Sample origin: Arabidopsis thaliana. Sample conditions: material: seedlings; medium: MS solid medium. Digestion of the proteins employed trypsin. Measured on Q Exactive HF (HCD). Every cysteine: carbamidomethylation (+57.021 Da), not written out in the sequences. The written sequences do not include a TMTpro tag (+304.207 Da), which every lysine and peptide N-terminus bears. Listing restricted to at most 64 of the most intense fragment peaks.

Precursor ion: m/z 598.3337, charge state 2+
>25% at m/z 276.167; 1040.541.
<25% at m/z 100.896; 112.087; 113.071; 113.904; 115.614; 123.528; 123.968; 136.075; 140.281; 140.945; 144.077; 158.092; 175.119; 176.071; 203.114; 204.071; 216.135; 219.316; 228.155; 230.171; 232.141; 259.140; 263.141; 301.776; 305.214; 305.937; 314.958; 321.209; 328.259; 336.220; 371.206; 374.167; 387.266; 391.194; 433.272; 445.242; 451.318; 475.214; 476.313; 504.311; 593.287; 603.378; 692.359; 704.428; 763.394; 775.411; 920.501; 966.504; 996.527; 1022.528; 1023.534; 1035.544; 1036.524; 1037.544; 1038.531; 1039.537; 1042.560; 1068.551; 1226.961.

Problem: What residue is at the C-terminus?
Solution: Arginine [R].

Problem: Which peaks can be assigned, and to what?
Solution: y1 175.119; y2 276.167; y3 391.194; y5 593.287; y6 692.359; y7 763.394; b1 433.272; b2 504.311; b3 603.378; b4 704.428; b6 920.501; y1-NH3 158.092; y2-NH3 259.140; y3-NH3 374.167; y4-NH3 475.214; a2 476.313; imm R-NH3 112.087; cleaved tag 305.214

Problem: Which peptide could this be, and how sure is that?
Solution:
1. QAVTTDTR	99%

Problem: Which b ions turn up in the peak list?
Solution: b1, b2, b3, b4 and b6.

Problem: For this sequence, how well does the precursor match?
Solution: Theory gives m/z 598.3337; the error is then 0.0 ppm.